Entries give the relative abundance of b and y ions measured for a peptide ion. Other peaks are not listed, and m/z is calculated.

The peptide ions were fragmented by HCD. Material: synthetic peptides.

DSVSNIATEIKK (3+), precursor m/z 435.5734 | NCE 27
147.113,"11" [y1]; 203.066,"37" [b2]; 275.208,"9" [y2]; 302.135,"5" [b3]; 309.695,"3" [y5^2];
345.213,"3" [y6^2]; 388.292,"9" [y3]; 401.755,"9" [y7^2]; 458.777,"16" [y8^2]; 502.293,"100" [y9^2];
503.210,"2" [b5]; 517.334,"7" [y4]; 551.827,"56" [y10^2]; 595.343,"10" [y11^2]; 616.294,"11" [b6];
618.382,"47" [y5]; 689.419,"78" [y6]; 802.503,"22" [y7]; 916.546,"13" [y8]; 1003.578,"11" [y9]

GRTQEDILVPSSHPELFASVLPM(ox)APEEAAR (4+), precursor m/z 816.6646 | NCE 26
175.119,"2" [y1]; 317.193,"1" [y3]; 336.669,"4" [y6^2]; 372.188,"2" [y7^2]; 400.698,"1" [b7^2];
445.705,"1" [y8^2]; 446.236,"2" [y4]; 457.241,"5" [b8^2]; 494.232,"100" [y9^2]; 506.775,"8" [b9^2];
550.774,"12" [y10^2]; 572.279,"1" [b5]; 575.278,"1" [y5]; 642.333,"1" [b12^2]; 660.006,"1" [b18^3];
672.331,"20" [y6]; 687.306,"3" [b6]; 710.863,"2" [b13^2]; 743.368,"12" [y7]; 751.372,"1" [y21^3];
784.395,"2" [y22^3]; 800.390,"4" [b7]; 823.910,"3" [b15^2]; 880.452,"6" [b16^2]; 890.404,"4" [y8];
913.474,"6" [b8]; 953.987,"6" [b17^2]; 987.456,"59" [y9]; 989.505,"17" [b18^2]; 990.996,"2" [y18^2];
1012.542,"16" [b9]; 1017.510,"2" [y28^3]; 1033.021,"17" [b19^2]; 1034.512,"3" [y19^2]; 1069.543,"2" [y29^3];
1082.555,"22" [b20^2]; 1100.541,"3" [y10]; 1139.097,"25" [b21^2]; 1420.718,"2" [b13]

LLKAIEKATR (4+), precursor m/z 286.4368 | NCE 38
175.119,"96" [y1]; 227.175,"2" [b2]; 238.153,"6" [y4^2]; 276.167,"45" [y2]; 302.674,"2" [y5^2];
347.204,"100" [y3]; 359.216,"4" [y6^2]; 394.735,"2" [y7^2]; 426.307,"2" [b4]; 458.782,"1" [y8^2];
475.299,"55" [y4]; 604.341,"57" [y5]; 717.425,"17" [y6]; 788.462,"18" [y7]

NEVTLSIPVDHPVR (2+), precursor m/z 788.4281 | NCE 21
175.119,"2" [y1]; 244.093,"17" [b2]; 343.161,"21" [b3]; 371.240,"9" [y3]; 410.227,"1" [y7^2];
444.209,"12" [b4]; 508.299,"11" [y4]; 557.293,"7" [b5]; 566.827,"1" [y10^2]; 617.351,"9" [y11^2];
623.326,"2" [y5]; 644.325,"9" [b6]; 666.885,"14" [y12^2]; 722.394,"8" [y6]; 731.407,"2" [y13^2];
757.409,"5" [b7]; 819.447,"100" [y7]; 932.531,"13" [y8]; 1019.563,"26" [y9]; 1068.557,"2" [b10];
1132.647,"8" [y10]; 1205.616,"4" [b11]; 1233.695,"17" [y11]; 1332.763,"2" [y12]; 1401.737,"1" [b13]

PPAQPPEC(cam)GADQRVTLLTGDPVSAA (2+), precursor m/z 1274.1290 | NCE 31
195.113,"4" [b2]; 248.124,"2" [y3]; 266.150,"17" [b3]; 394.208,"73" [b4]; 444.245,"16" [y5];
491.261,"5" [b5]; 717.341,"7" [y8]; 830.425,"3" [y9]; 915.954,"3" [y18^2]; 915.962,"3" [b17^2];
1052.510,"100" [b20^2]; 1077.528,"42" [y21^2]; 1120.473,"29" [b11]; 1150.571,"9" [b22^2]; 1194.087,"4" [b23^2];
1225.603,"4" [y24^2]; 1229.605,"5" [b24^2]; 1427.785,"19" [y14]; 1670.871,"4" [y17]; 1830.901,"3" [y18];
1830.917,"3" [b17]

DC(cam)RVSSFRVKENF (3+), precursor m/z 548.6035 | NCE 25
166.086,"100" [y1]; 280.129,"16" [y2]; 504.738,"15" [b8^2]; 537.267,"44" [y4]; 554.272,"33" [b9^2];
618.319,"38" [b10^2]; 682.841,"62" [b11^2]; 739.862,"53" [b12^2]

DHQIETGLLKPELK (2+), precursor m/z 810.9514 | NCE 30
147.113,"13" [y1]; 253.093,"100" [b2]; 260.197,"22" [y2]; 381.152,"82" [b3]; 389.239,"3" [y3];
486.292,"81" [y4]; 494.236,"26" [b4]; 614.387,"21" [y5]; 623.278,"17" [b5]; 681.357,"2" [b12^2];
684.909,"7" [y12^2]; 724.326,"7" [b6]; 727.471,"8" [y6]; 737.899,"6" [b13^2]; 753.438,"26" [y13^2];
781.348,"8" [b7]; 840.555,"4" [y7]; 894.432,"18" [b8]; 897.577,"13" [y8]; 998.624,"21" [y9];
1007.516,"18" [b9]; 1127.667,"30" [y10]; 1135.611,"8" [b10]; 1240.751,"29" [y11]; 1361.706,"2" [b12];
1368.810,"12" [y12]

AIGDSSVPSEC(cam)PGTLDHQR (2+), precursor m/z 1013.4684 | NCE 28
175.119,"3" [y1]; 185.128,"1" [b2]; 303.178,"4" [y2]; 357.177,"4" [b4]; 440.236,"14" [y3];
444.209,"4" [b5]; 531.241,"5" [b6]; 555.263,"6" [y4]; 606.775,"1" [y10^2]; 630.309,"18" [b7];
668.347,"3" [y5]; 698.817,"30" [y12^2]; 748.352,"6" [y13^2]; 769.395,"1" [y6]; 791.868,"2" [y14^2];
826.417,"3" [y7]; 835.384,"15" [y15^2]; 892.897,"2" [y16^2]; 921.408,"11" [y17^2]; 923.469,"23" [y8];
943.437,"3" [b10]; 977.950,"2" [y18^2]; 1083.500,"13" [y9]; 1103.467,"4" [b11]; 1212.543,"2" [y10];
1299.575,"4" [y11]; 1396.627,"100" [y12]; 1495.696,"3" [y13]; 1582.728,"2" [y14]